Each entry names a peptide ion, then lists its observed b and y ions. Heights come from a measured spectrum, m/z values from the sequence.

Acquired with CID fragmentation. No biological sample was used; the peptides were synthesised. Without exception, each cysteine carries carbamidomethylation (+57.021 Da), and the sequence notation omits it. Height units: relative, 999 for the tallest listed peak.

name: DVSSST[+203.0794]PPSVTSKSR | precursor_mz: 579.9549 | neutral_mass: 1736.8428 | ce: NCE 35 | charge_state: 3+
> 215.103 140 b2
> 302.135 40 b3
> 389.167 10 b4
> 431.243 20 y8²⁺
> 476.199 20 b5
> 479.769 100 y9²⁺
> 631.833 240 y10²⁺
> 675.349 200 y11²⁺
> 718.865 150 y12²⁺
> 762.381 999 y13²⁺
> 958.532 20 y9

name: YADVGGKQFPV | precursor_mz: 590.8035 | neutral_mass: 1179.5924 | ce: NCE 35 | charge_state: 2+
> 215.139 529 y2
> 235.108 80 b2
> 350.135 260 b3
> 362.207 110 y3
> 449.203 200 b4
> 473.753 30 y9²⁺
> 483.738 30 b9²⁺
> 490.266 20 y4
> 506.225 120 b5
> 509.272 20 y10²⁺
> 532.264 330 b10²⁺
> 563.246 80 b6
> 618.361 30 y5
> 675.382 180 y6
> 691.341 30 b7
> 732.404 689 y7
> 819.400 120 b8
> 831.472 120 y8
> 946.499 180 y9
> 966.468 999 b9

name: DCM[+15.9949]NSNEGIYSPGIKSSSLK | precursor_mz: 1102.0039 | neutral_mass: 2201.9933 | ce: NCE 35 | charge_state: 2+
> 434.261 26 y4
> 521.293 154 y5
> 624.175 51 b5
> 649.388 179 y6
> 762.472 51 y7
> 819.493 77 y8
> 833.936 51 y16²⁺
> 867.261 102 b7
> 890.957 102 y17²⁺
> 916.546 999 y9
> 924.282 26 b8
> 928.893 26 b17²⁺
> 964.475 102 y18²⁺
> 972.409 26 b18²⁺
> 1003.578 768 y10
> 1037.366 128 b9
> 1044.490 743 y19²⁺
> 1166.642 589 y11
> 1200.430 77 b10
> 1279.726 77 y12
> 1287.462 102 b11
> 1336.747 435 y13
> 1465.790 102 y14
> 1554.620 51 b14
> 1579.833 77 y15
> 1666.865 77 y16

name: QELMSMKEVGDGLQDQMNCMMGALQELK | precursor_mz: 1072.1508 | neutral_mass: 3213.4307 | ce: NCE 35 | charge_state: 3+
> 371.193 130 b3
> 389.239 90 y3
> 424.704 10 b7²⁺
> 489.225 30 b8²⁺
> 502.233 50 b4
> 517.298 240 y4
> 538.759 10 b9²⁺
> 567.270 20 b10²⁺
> 589.265 30 b5
> 590.780 30 y10²⁺
> 624.784 30 b11²⁺
> 630.382 360 y5
> 647.801 70 y11²⁺
> 653.294 10 b12²⁺
> 701.419 220 y6
> 709.836 20 b13²⁺
> 713.321 30 y12²⁺
> 720.305 60 b6
> 758.441 999 y7
> 773.866 50 b14²⁺
> 777.351 110 y13²⁺
> 831.379 140 b15²⁺
> 834.864 50 y14²⁺
> 848.400 50 b7
> 889.481 549 y8
> 895.408 100 b16²⁺
> 898.894 120 y15²⁺
> 955.436 50 y16²⁺
> 960.929 240 b17²⁺
> 977.443 140 b8
> 983.946 230 y17²⁺
> 1017.950 100 b18²⁺
> 1020.522 350 y9
> 1041.460 280 y18²⁺
> 1076.511 20 b9
> 1097.965 70 b19²⁺
> 1119.505 220 y20²⁺
> 1133.533 100 b10
> 1163.486 190 b20²⁺
> 1180.552 400 y10
> 1184.026 130 y21²⁺
> 1229.006 200 b21²⁺
> 1248.560 430 b11
> 1257.517 60 b22²⁺
> 1293.035 130 b23²⁺
> 1294.595 639 y11
> 1305.581 70 b12
> 1313.594 40 y23²⁺
> 1349.577 120 b24²⁺
> 1357.110 340 y24²⁺
> 1413.607 130 b25²⁺
> 1418.665 110 b13
> 1422.630 190 y25²⁺
> 1425.636 280 y12
> 1478.128 60 b26²⁺
> 1479.172 250 y26²⁺
> 1543.693 10 y27²⁺
> 1546.724 80 b14
> 1553.694 130 y13
> 1661.751 40 b15
> 1668.721 110 y14
> 1789.810 40 b16
> 1796.780 20 y15
> 1920.850 10 b17
> 1966.885 20 y17

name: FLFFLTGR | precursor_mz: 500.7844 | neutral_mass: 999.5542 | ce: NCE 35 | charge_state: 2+
> 232.140 50 y2
> 261.160 380 b2
> 333.188 170 y3
> 370.708 80 y6²⁺
> 408.228 170 b3
> 446.272 200 y4
> 555.297 80 b4
> 593.341 330 y5
> 668.381 100 b5
> 740.409 999 y6
> 769.428 50 b6
> 853.493 20 y7

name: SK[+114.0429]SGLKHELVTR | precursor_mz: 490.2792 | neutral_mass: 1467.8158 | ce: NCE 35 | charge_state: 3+
> 175.119 60 y1
> 237.619 10 b4²⁺
> 276.167 70 y2
> 294.161 10 b5²⁺
> 330.177 150 b2
> 358.208 40 b6²⁺
> 375.235 130 y3
> 377.714 679 y6²⁺
> 417.209 290 b3
> 426.738 100 b7²⁺
> 441.761 100 y7²⁺
> 474.231 170 b4
> 526.814 200 y9²⁺
> 547.801 100 b9²⁺
> 570.330 999 y10²⁺
> 587.315 300 b5
> 597.336 360 b10²⁺
> 617.362 400 y5
> 647.859 90 b11²⁺
> 691.399 30 y11²⁺
> 715.410 100 b6
> 754.421 170 y6

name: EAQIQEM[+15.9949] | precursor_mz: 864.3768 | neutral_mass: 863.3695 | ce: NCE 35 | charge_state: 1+
> 295.096 40 y2
> 329.146 80 b3
> 423.154 579 y3
> 442.230 140 b4
> 536.238 300 y4
> 570.288 390 b5
> 664.297 320 y5
> 699.331 999 b6
> 735.334 30 y6

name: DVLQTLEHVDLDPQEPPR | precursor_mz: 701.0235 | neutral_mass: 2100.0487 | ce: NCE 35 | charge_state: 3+
> 215.103 30 b2
> 272.172 20 y2
> 313.666 10 y5²⁺
> 328.187 40 b3
> 362.193 719 y6²⁺
> 369.224 519 y3
> 419.706 170 y7²⁺
> 456.245 30 b4
> 468.743 40 b8²⁺
> 476.248 70 y8²⁺
> 498.267 120 y4
> 518.277 20 b9²⁺
> 533.762 20 y9²⁺
> 557.293 40 b5
> 575.791 270 b10²⁺
> 583.296 70 y10²⁺
> 626.326 80 y5
> 632.333 320 b11²⁺
> 651.826 30 y11²⁺
> 670.377 80 b6
> 689.846 490 b12²⁺
> 716.347 70 y12²⁺
> 723.378 619 y6
> 738.372 70 b13²⁺
> 772.889 70 y13²⁺
> 799.420 30 b7
> 802.402 90 b14²⁺
> 823.413 250 y14²⁺
> 838.405 310 y7
> 866.923 999 b15²⁺
> 887.442 220 y15²⁺
> 915.449 30 b16²⁺
> 936.479 80 b8
> 943.984 370 y16²⁺
> 951.489 90 y8
> 963.976 20 b17²⁺
> 1035.547 50 b9
> 1066.516 30 y9
> 1150.574 130 b10
> 1165.585 20 y10
> 1263.658 150 b11
> 1378.685 250 b12

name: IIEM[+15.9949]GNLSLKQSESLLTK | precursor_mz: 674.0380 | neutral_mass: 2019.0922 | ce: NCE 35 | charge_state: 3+
> 227.175 30 b2
> 517.298 20 y9²⁺
> 561.361 20 y5
> 573.840 10 y10²⁺
> 617.356 30 y11²⁺
> 690.403 10 y6
> 759.430 80 y14²⁺
> 777.435 20 y7
> 832.948 130 y15²⁺
> 897.469 999 y16²⁺
> 905.494 20 y8
> 954.011 90 y17²⁺

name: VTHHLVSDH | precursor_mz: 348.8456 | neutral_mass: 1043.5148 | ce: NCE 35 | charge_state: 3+
> 156.077 50 y1
> 201.123 80 b2
> 229.106 10 y4²⁺
> 238.124 20 b4²⁺
> 271.104 999 y2
> 285.648 40 y5²⁺
> 294.666 70 b5²⁺
> 338.182 20 b3
> 354.177 20 y6²⁺
> 358.136 90 y3
> 422.707 599 y7²⁺
> 445.230 40 b8²⁺
> 457.204 70 y4
> 473.230 480 y8²⁺
> 475.241 50 b4
> 570.288 30 y5
> 588.325 30 b5
> 707.347 30 y6